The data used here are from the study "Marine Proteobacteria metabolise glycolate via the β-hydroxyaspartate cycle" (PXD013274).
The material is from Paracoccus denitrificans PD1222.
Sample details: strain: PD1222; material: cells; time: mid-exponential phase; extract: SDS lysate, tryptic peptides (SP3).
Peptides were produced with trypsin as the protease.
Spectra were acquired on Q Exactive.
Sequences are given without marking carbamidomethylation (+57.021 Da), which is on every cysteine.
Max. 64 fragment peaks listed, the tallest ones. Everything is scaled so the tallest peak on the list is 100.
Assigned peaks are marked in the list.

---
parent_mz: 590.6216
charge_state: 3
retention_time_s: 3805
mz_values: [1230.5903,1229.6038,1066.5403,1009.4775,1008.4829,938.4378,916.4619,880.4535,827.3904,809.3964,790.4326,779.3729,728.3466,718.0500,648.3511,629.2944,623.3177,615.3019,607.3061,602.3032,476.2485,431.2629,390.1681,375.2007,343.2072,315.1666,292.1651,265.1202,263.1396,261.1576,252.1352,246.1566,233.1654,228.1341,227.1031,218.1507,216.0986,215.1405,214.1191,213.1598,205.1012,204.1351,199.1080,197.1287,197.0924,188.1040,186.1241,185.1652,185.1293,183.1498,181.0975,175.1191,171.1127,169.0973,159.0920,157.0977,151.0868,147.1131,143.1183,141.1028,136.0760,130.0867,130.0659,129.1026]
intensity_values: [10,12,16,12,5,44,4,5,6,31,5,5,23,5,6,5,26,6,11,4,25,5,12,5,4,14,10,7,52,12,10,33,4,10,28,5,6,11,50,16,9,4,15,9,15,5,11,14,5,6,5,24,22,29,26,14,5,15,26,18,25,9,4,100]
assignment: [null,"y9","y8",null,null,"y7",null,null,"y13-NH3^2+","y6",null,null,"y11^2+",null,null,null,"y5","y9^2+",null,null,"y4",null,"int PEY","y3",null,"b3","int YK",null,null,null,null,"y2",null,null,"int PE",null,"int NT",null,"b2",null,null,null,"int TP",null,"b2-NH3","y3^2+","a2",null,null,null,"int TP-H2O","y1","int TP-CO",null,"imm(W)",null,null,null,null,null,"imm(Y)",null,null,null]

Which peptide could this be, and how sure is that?
VNTPEYKEWFTEAR
Probability correct: 99%

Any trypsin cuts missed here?
Yes: after K7 (1 in all).

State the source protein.
Crotonyl-CoA reductase (Pden_3873, A1B8U5), residues 274 to 287.

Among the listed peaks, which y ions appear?
y1, y2, y3, y4, y5, y6, y7, y8, y9 and y11.